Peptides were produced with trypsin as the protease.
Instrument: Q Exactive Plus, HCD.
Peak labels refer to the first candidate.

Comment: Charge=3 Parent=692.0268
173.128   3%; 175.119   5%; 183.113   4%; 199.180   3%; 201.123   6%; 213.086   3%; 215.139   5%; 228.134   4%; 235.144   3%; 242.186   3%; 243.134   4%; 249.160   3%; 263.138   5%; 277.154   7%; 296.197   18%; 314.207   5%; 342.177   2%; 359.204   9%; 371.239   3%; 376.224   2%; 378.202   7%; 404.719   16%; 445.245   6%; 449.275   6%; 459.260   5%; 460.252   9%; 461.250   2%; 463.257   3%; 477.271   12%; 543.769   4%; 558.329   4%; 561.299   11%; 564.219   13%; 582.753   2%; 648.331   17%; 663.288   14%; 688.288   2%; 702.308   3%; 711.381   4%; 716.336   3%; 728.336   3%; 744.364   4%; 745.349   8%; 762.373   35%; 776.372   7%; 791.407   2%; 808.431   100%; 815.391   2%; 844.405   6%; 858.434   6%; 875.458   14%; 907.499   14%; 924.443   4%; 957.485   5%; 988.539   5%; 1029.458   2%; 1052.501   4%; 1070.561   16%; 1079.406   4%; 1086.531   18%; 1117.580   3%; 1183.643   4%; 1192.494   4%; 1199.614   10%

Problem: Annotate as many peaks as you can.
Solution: 175.119 [y1] | 242.186 [b2] | 342.177 [y3-NH3] | 359.204 [y3] | 460.252 [y4] | 543.769 [b9(2+)] | 561.299 [y5] | 648.331 [y6] | 744.364 [y7-H2O] | 745.349 [y7-NH3] | 762.373 [y7] | 844.405 [b7] | 858.434 [b15(2+)] | 875.458 [y8] | 957.485 [b8] | 988.539 [y9] | 1086.531 [b9] | 1117.580 [y10] | 1199.614 [b10]

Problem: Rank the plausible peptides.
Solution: LKESEEQLEILNSTTPSR (confidence 0.99)

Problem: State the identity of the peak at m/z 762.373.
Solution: The m/z 762.373 peak is y7, meaning the last 7 residues (NSTTPSR), charge 1+.

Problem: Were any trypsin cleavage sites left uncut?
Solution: 1, namely after K2.

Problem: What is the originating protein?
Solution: Ankyrin repeat protein 1 (GL50803_0041212, A0A644EYT1, Giardia intestinalis), residues 436 to 453.

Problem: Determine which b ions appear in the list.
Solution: b2, b7, b8, b9, b10 and b15.